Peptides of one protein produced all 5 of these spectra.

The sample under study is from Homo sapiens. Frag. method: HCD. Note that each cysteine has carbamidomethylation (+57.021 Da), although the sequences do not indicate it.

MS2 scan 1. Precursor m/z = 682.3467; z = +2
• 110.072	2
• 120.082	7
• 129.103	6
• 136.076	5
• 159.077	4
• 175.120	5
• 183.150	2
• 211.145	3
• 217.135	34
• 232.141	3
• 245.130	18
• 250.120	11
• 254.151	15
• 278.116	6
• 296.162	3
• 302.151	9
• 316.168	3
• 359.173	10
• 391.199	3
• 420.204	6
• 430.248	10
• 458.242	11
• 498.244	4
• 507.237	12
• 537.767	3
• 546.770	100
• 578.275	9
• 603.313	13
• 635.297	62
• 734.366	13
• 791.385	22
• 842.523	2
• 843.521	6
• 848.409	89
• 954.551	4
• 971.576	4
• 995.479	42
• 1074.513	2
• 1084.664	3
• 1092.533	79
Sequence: ASLPFGGVGASGMGR
Est. probability: 99%
Ion assignments: 120.08 is immonium F; 159.08 is b2; 175.12 is y1; 183.15 is int. LP-CO; 211.15 is int. LP; 217.14 is int. PF-CO; 232.14 is y2; 245.13 is int. PF; 254.15 is b3-H2O; 302.15 is int. PFG; 359.17 is y8-NH3^2; 420.20 is y4; 458.24 is int. PFGGV; 498.24 is y11^2; 507.24 is y5; 537.77 is y12-H2O^2; 546.77 is y12^2; 578.28 is y6; 603.31 is y13^2; 635.30 is y7; 734.37 is y8; 791.39 is y9; 848.41 is y10; 995.48 is y11; 1074.51 is y12-H2O; 1092.53 is y12

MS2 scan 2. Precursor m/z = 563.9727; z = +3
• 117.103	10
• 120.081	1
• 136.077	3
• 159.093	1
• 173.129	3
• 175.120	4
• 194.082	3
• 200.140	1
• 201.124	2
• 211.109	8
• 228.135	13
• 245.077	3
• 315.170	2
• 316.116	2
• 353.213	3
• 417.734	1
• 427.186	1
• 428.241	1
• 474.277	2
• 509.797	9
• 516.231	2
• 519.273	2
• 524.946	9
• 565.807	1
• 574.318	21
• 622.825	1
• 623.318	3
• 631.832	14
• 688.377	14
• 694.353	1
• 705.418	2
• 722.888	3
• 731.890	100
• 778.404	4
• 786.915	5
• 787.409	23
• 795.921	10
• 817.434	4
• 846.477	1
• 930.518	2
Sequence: VQSLDEAIEFINRR
Est. probability: 99%
Ion assignments: 120.08 is immonium F; 173.13 is int. SL-CO; 175.12 is y1; 200.14 is a2; 201.12 is int. SL; 211.11 is b2-NH3; 228.14 is b2; 245.08 is int. DE; 315.17 is b3; 316.12 is int. DEA; 353.21 is y5^2; 417.73 is y6^2; 428.24 is y3-NH3; 474.28 is y7^2; 509.80 is y8^2; 565.81 is y9-NH3^2; 574.32 is y9^2; 622.83 is y10-H2O^2; 623.32 is y10-NH3^2; 631.83 is y10^2; 688.38 is y11^2; 705.42 is y5; 722.89 is y12-H2O^2; 731.89 is y12^2; 786.92 is y13-H2O^2; 787.41 is y13-NH3^2; 795.92 is y13^2; 817.43 is y6-NH3; 930.52 is y7-NH3

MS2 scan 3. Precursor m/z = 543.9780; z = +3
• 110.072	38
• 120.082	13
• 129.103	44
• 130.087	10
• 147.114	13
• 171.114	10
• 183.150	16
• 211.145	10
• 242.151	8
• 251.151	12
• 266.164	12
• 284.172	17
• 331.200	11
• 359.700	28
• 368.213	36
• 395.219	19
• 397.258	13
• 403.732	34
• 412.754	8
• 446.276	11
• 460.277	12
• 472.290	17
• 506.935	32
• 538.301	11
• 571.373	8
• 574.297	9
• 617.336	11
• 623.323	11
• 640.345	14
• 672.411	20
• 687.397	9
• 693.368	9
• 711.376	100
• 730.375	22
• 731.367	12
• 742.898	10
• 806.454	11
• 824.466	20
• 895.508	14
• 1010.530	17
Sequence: KQLLHDALAQDLHK
Est. probability: 99%
Ion assignments: 110.07 is immonium H; 120.08 is b2-H2O^2; 129.10 is y1-H2O; 130.09 is y1-NH3; 147.11 is y1; 242.15 is int. QL; 251.15 is int. LH; 266.16 is y2-H2O; 284.17 is y2; 359.70 is b6-NH3^2; 368.21 is b6^2; 395.22 is b7-NH3^2; 397.26 is y3; 403.73 is b7^2; 460.28 is b8^2; 538.30 is prec-NH3^3; 574.30 is y10^2; 617.34 is b11^2; 623.32 is y5-NH3; 640.35 is y5; 693.37 is y6-H2O; 711.38 is y6; 742.90 is y13-NH3^2; 806.45 is b7; 824.47 is y7; 895.51 is y8; 1010.53 is y9

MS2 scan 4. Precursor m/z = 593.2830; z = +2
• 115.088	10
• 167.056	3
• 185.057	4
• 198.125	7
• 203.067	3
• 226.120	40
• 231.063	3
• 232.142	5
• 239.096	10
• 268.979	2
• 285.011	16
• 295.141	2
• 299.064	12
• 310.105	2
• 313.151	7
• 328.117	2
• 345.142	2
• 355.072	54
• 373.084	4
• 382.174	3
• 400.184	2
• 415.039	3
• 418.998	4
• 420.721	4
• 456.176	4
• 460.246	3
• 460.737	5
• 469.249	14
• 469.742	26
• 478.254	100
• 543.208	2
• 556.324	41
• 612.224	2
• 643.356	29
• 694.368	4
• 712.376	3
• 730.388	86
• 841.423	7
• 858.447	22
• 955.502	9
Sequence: DDPQSSPNLGR
Est. probability: 99%
Ion assignments: 198.13 is int. PQ-CO; 203.07 is a2; 226.12 is int. PQ; 231.06 is b2; 232.14 is y2; 295.14 is int. PQS-H2O; 310.11 is b3-H2O; 313.15 is int. PQS; 328.12 is b3; 400.18 is int. PQSS; 420.72 is y8-H2O^2; 456.18 is b4; 469.25 is y9-H2O^2; 469.74 is y9-NH3^2; 478.25 is y9^2; 543.21 is b5; 556.32 is y5; 612.22 is b6-H2O; 643.36 is y6; 712.38 is y7-H2O; 730.39 is y7; 841.42 is y8-NH3; 858.45 is y8; 955.50 is y9

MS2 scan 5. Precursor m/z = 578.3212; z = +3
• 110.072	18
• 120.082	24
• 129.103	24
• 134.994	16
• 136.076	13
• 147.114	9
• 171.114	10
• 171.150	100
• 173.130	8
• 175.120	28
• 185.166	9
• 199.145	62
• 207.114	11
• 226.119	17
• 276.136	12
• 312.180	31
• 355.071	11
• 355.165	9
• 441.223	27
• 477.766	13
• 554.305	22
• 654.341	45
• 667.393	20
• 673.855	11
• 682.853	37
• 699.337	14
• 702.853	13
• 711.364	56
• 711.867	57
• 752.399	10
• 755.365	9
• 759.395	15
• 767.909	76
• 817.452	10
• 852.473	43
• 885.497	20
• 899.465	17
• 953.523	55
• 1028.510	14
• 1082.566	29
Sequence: VVLGGPQETGQLLEHR
Est. probability: 99%
Ion assignments: 110.07 is immonium H; 171.11 is int. LG; 171.15 is a2; 175.12 is y1; 199.15 is b2; 226.12 is int. PQ; 312.18 is y2; 355.17 is int. PQE; 441.22 is y3; 554.31 is y4; 654.34 is y11^2; 667.39 is y5; 673.86 is y12-H2O^2; 682.85 is y12^2; 702.85 is y13-NH3^2; 711.36 is y13^2; 711.87 is y13^2 13C; 759.40 is y14-NH3^2; 767.91 is y14^2; 852.47 is y7; 953.52 is y8; 1082.57 is y9

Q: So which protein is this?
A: Aldehyde dehydrogenase family 3 member B1 (ALDH3B1, P43353).

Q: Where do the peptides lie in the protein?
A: KQLLHDALAQDLHK (41-54), VVLGGPQETGQLLEHR (165-180), DDPQSSPNLGR (274-284), VQSLDEAIEFINRR (345-358), ASLPFGGVGASGMGR (398-412).

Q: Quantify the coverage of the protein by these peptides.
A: Coverage: 70 of 468 residues, 15%.